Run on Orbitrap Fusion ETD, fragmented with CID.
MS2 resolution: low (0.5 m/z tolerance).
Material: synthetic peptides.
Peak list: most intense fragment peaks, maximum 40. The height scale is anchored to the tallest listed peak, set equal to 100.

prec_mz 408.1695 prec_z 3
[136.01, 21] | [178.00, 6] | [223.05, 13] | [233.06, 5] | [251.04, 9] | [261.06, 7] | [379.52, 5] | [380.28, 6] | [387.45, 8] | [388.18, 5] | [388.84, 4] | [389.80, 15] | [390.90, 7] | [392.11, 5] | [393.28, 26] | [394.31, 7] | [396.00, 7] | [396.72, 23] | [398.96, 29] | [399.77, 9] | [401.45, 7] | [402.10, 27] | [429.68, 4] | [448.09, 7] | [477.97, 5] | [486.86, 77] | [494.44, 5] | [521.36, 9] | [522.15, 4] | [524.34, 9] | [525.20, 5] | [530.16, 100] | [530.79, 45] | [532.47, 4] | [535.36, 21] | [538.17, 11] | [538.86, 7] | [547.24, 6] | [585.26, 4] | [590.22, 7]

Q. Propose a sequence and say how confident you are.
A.
1. YSNC[Carbamidomethyl]LHYHE, 99%

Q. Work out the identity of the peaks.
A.
  136.01 Imm-Y
  223.05 a_2
  233.06 b_2-H2O
  251.04 b_2
  388.18 b_6^2
  429.68 y_6^2
  448.09 y_3
  486.86 y_7^2
  521.36 y_8-H2O^2
  530.16 y_8^2
  538.17 b_8^2
  585.26 y_4

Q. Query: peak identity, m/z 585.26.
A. Identity of m/z 585.26: y_4 - the last 4 residues (HYHE), charge 1+.

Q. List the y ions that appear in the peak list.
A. y3, y4, y6, y7 and y8.

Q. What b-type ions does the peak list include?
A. b2, b6 and b8.

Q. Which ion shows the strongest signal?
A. It is y_8^2 at m/z 530.16: the last 8 residues (SNCLHYHE), charge 2+.